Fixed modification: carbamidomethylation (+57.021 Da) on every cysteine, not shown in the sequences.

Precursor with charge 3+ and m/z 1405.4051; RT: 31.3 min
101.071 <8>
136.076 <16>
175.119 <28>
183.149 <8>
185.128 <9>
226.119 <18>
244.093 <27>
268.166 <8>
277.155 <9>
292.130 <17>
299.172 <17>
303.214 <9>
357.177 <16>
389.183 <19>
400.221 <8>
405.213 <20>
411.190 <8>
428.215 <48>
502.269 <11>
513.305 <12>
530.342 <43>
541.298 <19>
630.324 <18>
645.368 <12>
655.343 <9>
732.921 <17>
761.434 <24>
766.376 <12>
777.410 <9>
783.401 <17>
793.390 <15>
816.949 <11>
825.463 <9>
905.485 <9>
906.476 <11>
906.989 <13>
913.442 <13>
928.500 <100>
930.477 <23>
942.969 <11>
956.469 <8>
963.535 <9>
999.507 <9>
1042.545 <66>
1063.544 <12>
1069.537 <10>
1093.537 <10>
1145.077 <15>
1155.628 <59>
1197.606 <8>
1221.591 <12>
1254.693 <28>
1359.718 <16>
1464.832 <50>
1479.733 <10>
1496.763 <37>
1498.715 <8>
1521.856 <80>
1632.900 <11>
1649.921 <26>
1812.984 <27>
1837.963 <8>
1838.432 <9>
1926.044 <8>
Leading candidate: ALNEINQFYQKFPQYLQYLYQGPIVLNPWDQVKR (confidence 0.99)
Mods: none
Chemical formula: C200H293N49O52
Mass error: +3.5 ppm
Matched intensity: 93%
Backbone bonds with an ion: 26 of 33
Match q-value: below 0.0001
Order not fixed by the main ion series: A1-L2, K11-F12, P13-Y15, P23-I24, P28-W29, Q31-V32
Peak identities:
101.071	Imm-Q
136.076	Imm-Y
175.119	y1
185.128	b2
226.119	int. PQ
244.093	int. NE
268.166	int. GPI
277.155	int. YL
292.130	int. YQ
299.172	b3
303.214	y2
357.177	int. LNE
389.183	int. PQY
400.221	a4
405.213	int. QYL
411.190	b4-NH3
428.215	b4
502.269	int. PQYL
513.305	a5
530.342	y4
541.298	b5
630.324	int. PQYLQ
645.368	y5
655.343	b6
732.921	y12^2+
761.434	y13^2+
766.376	b7-NH3
783.401	b7
793.390	int. PQYLQY
816.949	y14-NH3^2+
825.463	y14^2+
906.989	y15^2+
913.442	b8-NH3
928.500	y7
930.477	b8
942.969	b15^2+
963.535	y16^2+
999.507	b16^2+
1042.545	y8
1063.544	b17^2+
1093.537	b9
1145.077	b18^2+
1155.628	y9
1221.591	b10
1254.693	y10
1359.718	y22^2+
1464.832	y12
1479.733	b12-NH3
1496.763	b12
1521.856	y13
1632.900	y14-NH3
1649.921	y14
1812.984	y15
1926.044	y16

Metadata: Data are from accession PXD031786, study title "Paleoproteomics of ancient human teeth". The origin of the sample is Homo sapiens. Metaproteomes of ancient human teeth from historic sites were characterised by shotgun proteomics to identify human and microbial proteins and their origins. Several teeth were each analysed as multiple sub-samples, using an iterative database search strategy. The sample: material: ancient tooth. The proteins underwent trypsin digestion. Instrument = Orbitrap Exploris 480.